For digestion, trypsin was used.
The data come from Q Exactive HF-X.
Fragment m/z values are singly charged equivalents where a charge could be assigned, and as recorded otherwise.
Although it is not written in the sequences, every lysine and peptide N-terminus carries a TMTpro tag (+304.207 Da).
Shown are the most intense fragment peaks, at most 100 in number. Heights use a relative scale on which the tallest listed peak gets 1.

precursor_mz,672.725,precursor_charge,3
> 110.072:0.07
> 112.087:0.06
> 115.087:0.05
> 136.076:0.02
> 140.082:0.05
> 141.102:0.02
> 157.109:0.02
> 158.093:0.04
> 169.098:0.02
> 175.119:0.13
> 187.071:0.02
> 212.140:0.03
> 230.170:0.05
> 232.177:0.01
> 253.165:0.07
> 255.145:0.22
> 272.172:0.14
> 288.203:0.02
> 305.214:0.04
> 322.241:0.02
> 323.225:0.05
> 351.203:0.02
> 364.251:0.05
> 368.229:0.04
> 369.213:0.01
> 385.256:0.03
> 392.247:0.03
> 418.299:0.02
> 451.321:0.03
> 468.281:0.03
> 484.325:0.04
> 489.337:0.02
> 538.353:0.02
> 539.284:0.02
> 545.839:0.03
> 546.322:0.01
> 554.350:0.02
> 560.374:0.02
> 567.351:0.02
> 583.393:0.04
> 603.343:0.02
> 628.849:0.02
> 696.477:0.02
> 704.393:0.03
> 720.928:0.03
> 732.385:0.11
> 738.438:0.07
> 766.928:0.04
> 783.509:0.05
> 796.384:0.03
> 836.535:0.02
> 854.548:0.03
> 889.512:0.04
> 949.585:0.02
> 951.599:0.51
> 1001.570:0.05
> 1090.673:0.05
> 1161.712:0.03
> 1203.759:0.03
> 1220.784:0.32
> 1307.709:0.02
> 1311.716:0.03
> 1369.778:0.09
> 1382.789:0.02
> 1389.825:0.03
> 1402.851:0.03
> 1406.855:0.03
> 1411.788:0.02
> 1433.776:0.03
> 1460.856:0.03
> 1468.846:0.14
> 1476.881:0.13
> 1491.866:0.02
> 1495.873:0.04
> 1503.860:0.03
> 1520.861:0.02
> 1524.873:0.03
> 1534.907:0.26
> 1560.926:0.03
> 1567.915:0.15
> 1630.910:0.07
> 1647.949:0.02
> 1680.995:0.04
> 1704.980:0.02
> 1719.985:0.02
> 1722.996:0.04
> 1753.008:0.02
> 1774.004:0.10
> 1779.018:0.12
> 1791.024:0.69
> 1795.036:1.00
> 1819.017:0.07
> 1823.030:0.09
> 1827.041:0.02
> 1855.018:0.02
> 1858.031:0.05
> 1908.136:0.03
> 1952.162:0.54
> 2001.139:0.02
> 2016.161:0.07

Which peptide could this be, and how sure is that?
SM(ox)AGELRPASLVVLPR
Estimated confidence: 99%

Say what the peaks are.
imm(R-NH3) 112.087
y1-H2O 157.109
y1-NH3 158.093
y1 175.119
y2-NH3 255.145
y2 272.172
intact tag 305.214
a1 364.251
y3-NH3 368.229
int. PASL 369.213
y3 385.256
b1 392.247
int. PASLV 468.281
y4 484.325
b2 539.284
y10-NH3²⁺ 545.839
b3-CH4SO 546.322
y10²⁺ 554.350
int. PASLVV 567.351
y5 583.393
b4-CH4SO 603.343
y6 696.477
b5-CH4SO 732.385
b12²⁺ 766.928
y7 783.509
b5 796.384
y8-H2O 836.535
y8 854.548
y9 951.599
b7-CH4SO 1001.570
y10-NH3 1090.673
y11-NH3 1203.759
y11 1220.784
b11-CH4SO 1369.778
y13-NH3 1389.825
y13 1406.855
b11 1433.776
y14-NH3 1460.856
b12-CH4SO 1468.846
y15-CH4SO 1560.926
b13-CH4SO 1567.915
b14-CH4SO 1680.995
precursor 2016.161